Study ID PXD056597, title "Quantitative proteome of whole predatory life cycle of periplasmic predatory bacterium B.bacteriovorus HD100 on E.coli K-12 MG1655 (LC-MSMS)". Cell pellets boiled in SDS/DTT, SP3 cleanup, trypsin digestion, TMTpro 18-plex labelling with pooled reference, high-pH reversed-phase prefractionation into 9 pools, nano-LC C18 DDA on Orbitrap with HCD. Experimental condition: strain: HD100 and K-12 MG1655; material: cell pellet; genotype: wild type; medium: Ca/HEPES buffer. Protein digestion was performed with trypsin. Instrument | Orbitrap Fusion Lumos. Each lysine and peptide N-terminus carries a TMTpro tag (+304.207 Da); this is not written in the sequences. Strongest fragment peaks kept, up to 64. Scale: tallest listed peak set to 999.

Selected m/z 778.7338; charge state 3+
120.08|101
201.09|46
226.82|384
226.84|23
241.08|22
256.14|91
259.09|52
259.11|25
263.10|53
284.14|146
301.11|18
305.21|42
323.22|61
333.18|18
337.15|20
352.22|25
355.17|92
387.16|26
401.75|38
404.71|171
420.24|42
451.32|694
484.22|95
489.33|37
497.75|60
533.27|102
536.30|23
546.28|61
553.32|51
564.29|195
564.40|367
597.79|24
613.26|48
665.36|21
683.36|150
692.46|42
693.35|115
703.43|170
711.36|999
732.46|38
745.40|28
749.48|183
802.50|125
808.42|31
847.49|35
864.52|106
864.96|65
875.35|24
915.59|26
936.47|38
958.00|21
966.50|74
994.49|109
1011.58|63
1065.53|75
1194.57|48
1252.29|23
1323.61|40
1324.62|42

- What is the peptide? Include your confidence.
  DGSFPWAEEFDGQIK
Assignment confidence: confident, 99%

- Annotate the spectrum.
  imm(F) 120.08; int. AE 201.09; int. EE-18 241.08; int. PW-28 256.14; int. EE 259.09; int. FD 263.10; int. PW 284.14; int. DGQ 301.11; cleaved tag 305.21; int. PWA 355.17; int. WAE 387.16; b1 420.24; y1 451.32; int. PWAE 484.22; a3 536.30; b3-18 546.28; b3 564.29; y2 564.40; int. PWAEE 613.26; a4 683.36; y3 692.46; b4-18 693.35; b4 711.36; y4-17 732.46; y4 749.48; b5 808.42; y5-17 847.49; y5 864.52; a6 966.50; b6 994.49; y6 1011.58; b7 1065.53; b8 1194.57; b9 1323.61; b9 isotope 1324.62

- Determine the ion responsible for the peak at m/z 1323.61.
  The peak at m/z 1323.61 belongs to b9, i.e. the first 9 residues (DGSFPWAEE), charge 1+.

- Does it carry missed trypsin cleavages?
  No site was missed.

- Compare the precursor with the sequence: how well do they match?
  The theoretical value, m/z 778.7348, yields a relative error of -1.3 ppm.

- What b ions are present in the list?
  b1, b3, b4, b5, b6, b7, b8 and b9.